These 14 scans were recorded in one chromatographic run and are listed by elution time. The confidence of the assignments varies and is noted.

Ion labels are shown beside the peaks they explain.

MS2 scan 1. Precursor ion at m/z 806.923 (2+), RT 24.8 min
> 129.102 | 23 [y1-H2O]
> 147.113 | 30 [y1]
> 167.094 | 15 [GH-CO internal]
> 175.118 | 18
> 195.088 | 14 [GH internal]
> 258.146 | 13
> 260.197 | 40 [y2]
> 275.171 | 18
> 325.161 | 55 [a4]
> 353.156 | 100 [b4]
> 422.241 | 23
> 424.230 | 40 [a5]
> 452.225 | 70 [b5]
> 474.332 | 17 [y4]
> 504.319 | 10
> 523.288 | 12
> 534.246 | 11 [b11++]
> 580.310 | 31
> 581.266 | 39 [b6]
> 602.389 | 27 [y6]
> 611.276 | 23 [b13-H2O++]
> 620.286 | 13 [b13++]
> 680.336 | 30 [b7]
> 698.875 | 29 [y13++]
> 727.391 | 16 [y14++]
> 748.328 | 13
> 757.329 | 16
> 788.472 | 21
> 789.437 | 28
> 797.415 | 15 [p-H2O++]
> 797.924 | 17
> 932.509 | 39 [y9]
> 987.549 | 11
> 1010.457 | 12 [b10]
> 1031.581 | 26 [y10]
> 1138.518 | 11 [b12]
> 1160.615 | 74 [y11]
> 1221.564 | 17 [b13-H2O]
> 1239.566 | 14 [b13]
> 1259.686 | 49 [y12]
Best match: SAGHVEVTNDGATILK via the M+1 peak 99%

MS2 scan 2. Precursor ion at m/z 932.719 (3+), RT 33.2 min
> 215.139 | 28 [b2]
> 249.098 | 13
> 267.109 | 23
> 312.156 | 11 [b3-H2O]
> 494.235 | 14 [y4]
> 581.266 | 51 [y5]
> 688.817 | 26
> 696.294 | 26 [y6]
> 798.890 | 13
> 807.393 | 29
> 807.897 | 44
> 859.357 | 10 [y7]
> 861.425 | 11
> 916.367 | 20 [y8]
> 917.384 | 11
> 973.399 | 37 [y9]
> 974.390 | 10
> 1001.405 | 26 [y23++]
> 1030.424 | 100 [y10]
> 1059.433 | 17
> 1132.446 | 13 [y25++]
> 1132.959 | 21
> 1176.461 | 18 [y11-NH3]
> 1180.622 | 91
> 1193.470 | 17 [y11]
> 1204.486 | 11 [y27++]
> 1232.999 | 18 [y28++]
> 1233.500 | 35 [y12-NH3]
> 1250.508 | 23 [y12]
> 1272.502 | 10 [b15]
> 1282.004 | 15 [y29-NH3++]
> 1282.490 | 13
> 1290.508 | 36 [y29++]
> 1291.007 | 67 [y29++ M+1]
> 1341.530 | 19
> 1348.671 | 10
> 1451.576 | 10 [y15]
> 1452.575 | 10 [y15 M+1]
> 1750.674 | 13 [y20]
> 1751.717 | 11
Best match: LTN(+0.98)GGSFDGGHGGGGAGGSGYGGGYDSGFDR via the M+2 peak 90%

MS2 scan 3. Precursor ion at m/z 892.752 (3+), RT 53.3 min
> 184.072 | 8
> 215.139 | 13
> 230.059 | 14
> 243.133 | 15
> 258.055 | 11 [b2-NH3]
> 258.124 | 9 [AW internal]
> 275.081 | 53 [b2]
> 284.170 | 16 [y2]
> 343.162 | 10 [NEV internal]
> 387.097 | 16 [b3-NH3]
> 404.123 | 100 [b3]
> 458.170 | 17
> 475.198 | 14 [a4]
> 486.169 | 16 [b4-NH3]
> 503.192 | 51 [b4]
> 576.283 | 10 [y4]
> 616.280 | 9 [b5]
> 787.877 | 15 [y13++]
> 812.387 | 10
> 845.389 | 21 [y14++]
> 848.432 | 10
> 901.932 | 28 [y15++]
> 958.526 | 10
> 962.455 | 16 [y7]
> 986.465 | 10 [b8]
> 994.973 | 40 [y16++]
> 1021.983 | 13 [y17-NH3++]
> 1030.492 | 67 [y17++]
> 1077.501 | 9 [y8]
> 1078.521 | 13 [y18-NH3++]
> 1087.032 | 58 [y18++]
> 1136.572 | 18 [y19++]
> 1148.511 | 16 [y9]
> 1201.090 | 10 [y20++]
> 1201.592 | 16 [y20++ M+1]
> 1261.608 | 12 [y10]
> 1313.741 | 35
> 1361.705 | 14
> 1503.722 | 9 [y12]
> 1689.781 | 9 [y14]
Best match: C(+57.02)NEVIAWLDANQLADKEEYEHK via the M+1 peak 99%

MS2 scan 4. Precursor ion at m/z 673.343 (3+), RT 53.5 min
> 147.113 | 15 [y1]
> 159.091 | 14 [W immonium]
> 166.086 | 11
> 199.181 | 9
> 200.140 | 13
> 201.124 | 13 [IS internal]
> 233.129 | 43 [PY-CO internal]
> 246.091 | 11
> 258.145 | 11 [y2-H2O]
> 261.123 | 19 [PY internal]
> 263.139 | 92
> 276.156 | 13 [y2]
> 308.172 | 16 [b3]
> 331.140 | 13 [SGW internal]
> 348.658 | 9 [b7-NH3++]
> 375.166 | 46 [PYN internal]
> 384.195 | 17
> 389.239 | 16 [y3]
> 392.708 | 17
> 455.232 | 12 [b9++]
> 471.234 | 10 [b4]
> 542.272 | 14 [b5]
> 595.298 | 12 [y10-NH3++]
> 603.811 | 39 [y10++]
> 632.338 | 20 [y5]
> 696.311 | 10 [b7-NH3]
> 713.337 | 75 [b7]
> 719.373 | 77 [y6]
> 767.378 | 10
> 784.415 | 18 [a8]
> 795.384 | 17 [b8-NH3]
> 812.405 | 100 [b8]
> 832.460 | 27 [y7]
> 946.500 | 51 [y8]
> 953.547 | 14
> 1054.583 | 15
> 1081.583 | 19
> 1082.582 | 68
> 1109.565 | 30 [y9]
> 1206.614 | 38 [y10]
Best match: LGHYAGNVPYNISGWLEK 99%

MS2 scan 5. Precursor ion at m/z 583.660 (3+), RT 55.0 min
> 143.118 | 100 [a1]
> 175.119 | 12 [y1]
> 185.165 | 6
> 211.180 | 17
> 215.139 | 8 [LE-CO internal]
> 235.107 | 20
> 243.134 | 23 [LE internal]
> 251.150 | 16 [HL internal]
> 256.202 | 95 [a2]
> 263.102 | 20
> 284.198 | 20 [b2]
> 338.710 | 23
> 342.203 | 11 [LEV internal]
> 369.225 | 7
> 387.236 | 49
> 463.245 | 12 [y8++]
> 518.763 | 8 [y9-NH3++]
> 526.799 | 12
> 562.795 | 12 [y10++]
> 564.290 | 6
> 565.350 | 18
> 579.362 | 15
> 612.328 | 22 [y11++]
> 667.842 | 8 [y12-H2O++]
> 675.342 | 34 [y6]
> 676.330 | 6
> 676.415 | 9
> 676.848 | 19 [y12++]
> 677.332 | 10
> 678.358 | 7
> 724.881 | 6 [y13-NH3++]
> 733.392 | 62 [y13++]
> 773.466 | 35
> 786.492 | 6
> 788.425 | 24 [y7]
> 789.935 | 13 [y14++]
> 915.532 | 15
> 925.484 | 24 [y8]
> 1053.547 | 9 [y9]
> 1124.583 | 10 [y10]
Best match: (+57.02)-LILEVAQHLGENTVR 60%

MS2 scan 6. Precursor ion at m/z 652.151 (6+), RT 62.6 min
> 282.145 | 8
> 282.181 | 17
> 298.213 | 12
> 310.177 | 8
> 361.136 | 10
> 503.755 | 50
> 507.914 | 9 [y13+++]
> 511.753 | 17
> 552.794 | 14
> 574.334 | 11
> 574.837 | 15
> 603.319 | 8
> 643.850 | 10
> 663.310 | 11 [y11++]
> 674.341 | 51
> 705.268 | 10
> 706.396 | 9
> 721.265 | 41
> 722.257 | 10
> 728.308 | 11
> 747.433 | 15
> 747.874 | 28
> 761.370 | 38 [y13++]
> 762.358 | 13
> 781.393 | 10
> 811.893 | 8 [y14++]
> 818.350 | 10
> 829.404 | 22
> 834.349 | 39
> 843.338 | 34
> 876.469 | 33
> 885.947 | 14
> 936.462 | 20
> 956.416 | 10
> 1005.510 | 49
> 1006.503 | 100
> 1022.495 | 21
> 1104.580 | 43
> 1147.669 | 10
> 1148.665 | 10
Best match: GASDFMAQVIVLNHPGQIAN(+0.98)GYTPVLDC(+57.02)HTAHIAC(+57.02)K via the M+1 peak 25% / GASDFMAQVIVLN(+0.98)HPGQIANGYTPVLDC(+57.02)HTAHIAC(+57.02)K via the M+1 peak 5%

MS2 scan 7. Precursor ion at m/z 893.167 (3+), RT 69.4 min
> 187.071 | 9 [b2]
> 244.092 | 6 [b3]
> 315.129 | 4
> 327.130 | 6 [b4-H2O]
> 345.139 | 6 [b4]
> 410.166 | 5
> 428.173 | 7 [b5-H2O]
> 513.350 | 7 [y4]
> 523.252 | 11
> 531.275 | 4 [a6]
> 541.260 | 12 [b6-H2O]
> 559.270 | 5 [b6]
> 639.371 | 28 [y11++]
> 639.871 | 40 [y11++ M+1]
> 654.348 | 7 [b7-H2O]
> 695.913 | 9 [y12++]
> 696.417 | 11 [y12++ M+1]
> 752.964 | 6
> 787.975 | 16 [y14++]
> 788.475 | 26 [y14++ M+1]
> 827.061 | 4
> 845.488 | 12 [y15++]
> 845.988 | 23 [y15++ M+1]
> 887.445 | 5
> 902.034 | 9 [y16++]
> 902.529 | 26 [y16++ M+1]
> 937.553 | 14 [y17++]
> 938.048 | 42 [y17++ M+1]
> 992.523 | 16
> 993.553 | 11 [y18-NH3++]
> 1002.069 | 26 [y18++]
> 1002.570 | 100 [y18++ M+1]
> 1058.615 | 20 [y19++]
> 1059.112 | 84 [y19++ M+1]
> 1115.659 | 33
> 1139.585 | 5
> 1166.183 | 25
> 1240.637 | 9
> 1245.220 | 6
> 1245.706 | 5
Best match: GEGTTLIEALDAILPPSRPTEKPLR via the M+3 peak 99%

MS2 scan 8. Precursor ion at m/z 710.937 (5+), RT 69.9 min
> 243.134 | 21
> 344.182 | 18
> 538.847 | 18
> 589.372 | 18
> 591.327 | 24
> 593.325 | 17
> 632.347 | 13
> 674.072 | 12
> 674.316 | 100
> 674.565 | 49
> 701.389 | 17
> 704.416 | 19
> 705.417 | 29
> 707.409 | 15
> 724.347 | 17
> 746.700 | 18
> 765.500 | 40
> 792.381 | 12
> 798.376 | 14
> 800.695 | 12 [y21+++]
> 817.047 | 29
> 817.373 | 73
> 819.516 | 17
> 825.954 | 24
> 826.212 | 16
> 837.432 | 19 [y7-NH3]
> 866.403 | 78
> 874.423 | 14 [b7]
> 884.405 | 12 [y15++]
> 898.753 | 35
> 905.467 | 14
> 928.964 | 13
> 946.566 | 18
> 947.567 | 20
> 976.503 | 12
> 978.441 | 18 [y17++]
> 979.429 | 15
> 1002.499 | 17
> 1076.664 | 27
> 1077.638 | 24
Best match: FRC(+57.02)PEALFQPSFLGMESC(+57.02)GIHETVYNSIMK via the M+2 peak 35%

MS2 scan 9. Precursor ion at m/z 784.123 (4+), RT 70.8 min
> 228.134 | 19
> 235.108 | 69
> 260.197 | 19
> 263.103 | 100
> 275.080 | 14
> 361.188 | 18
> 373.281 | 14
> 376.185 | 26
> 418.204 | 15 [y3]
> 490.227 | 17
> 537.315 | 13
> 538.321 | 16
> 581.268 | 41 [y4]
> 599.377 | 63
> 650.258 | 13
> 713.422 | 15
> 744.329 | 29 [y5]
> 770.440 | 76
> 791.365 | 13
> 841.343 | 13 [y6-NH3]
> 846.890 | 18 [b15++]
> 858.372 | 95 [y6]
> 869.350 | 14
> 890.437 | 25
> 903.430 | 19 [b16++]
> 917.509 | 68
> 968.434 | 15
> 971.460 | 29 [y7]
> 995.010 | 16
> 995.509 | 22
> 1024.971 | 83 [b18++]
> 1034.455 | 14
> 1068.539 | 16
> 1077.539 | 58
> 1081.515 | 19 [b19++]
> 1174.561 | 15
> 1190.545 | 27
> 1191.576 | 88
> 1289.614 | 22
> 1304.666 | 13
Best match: LAQMC(+57.02)GMHIVVHADELQDLINYYQDR via the M+1 peak 90%

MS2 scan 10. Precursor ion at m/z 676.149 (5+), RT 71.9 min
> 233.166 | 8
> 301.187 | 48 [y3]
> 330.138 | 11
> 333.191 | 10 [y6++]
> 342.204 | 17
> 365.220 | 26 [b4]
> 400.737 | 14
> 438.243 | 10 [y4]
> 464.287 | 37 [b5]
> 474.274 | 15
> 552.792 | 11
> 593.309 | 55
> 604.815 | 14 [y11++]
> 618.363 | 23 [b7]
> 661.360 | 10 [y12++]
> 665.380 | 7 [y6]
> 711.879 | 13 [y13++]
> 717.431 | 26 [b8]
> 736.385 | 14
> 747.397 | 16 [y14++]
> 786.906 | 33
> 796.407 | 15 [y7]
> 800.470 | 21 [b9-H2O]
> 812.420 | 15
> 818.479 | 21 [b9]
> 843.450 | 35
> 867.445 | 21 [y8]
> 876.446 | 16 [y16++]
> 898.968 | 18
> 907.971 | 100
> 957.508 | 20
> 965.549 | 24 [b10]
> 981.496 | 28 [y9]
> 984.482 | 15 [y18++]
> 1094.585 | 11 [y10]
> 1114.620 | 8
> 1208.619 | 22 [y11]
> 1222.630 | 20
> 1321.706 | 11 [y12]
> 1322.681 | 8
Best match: VPPAVPGVTFLSGGQSEEEATINLNAMNLHPGK via the M+2 peak 98%

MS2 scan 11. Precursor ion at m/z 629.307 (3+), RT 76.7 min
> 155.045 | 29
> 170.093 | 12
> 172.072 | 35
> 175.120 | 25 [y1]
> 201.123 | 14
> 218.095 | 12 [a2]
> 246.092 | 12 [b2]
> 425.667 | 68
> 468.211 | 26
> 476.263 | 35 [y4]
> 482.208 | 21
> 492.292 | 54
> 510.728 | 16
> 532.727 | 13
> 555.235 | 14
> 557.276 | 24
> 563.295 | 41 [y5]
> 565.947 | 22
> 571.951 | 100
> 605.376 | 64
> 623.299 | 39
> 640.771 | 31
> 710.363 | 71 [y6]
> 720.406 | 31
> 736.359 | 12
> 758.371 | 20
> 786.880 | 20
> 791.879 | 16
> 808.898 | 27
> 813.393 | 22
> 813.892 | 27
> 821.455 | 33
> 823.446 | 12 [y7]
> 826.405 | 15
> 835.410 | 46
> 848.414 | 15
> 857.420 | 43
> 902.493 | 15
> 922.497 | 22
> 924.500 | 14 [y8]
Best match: NMTQQDLETLFSPFGR via the M+2 peak 90%

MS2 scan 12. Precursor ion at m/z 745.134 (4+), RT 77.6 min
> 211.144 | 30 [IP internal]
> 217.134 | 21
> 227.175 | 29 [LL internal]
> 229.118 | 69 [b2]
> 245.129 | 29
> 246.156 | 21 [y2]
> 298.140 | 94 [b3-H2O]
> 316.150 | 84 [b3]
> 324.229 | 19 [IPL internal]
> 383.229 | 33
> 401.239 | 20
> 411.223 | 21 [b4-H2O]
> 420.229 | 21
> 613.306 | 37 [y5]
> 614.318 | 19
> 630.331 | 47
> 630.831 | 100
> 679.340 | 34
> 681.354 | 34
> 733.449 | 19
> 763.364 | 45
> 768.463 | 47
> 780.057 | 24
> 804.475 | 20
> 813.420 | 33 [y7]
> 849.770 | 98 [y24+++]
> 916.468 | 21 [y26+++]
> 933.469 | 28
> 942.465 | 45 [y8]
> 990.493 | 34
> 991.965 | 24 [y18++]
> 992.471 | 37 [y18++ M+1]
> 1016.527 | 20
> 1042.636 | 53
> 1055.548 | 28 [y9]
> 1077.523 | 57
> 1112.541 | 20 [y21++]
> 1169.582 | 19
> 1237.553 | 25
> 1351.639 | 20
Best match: IDSIPLLAGLHSGSEIGEMLESLHTEAR via the M+2 peak 90%

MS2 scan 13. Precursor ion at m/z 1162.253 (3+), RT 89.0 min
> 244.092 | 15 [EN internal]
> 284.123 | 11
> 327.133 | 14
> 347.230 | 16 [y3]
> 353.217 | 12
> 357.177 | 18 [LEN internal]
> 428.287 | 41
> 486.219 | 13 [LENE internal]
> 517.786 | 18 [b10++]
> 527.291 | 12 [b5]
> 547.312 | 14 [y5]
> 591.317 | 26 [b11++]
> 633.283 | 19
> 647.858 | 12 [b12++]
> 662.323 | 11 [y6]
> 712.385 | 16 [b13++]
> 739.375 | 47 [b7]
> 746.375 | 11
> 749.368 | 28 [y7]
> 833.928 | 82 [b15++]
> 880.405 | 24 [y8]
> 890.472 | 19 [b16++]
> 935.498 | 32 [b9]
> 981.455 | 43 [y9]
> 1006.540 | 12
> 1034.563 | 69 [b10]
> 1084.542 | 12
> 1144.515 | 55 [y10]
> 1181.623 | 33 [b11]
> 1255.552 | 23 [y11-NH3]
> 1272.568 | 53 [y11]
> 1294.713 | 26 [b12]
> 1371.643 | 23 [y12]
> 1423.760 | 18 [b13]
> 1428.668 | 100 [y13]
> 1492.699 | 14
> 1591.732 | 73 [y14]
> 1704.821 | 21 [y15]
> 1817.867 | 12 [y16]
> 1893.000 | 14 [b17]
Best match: AAIRDPDPVVFLENELLYGVQYTMSDEALSK via the M+1 peak 99%

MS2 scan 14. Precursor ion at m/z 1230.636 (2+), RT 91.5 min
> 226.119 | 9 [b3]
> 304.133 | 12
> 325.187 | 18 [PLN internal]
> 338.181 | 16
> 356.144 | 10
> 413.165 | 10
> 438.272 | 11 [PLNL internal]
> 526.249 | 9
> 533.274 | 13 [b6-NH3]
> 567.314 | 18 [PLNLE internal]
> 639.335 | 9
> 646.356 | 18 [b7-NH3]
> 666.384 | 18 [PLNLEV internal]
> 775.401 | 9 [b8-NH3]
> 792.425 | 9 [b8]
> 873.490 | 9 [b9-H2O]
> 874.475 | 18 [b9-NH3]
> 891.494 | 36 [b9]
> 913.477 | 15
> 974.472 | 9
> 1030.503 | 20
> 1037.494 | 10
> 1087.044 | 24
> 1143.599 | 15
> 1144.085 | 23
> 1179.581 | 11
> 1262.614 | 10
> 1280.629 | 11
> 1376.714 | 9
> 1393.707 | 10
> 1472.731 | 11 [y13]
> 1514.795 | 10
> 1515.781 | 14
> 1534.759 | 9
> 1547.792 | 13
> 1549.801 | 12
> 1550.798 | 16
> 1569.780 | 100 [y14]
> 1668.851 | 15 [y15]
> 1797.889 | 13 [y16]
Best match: GPAPLNLEVPPYTYPEEGLLIVG with a sodium ion in place of a proton (+21.982 Da) (unlocalised) 40%

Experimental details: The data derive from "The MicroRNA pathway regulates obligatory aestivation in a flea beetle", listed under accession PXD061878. Sample from Psylliodes chrysocephalus. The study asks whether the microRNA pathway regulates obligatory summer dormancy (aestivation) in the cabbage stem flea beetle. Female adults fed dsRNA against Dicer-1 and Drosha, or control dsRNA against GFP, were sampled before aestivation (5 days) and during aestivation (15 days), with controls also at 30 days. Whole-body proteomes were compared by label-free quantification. enzyme=trypsin. Mass spectrometer Q Exactive, fragmentation HCD.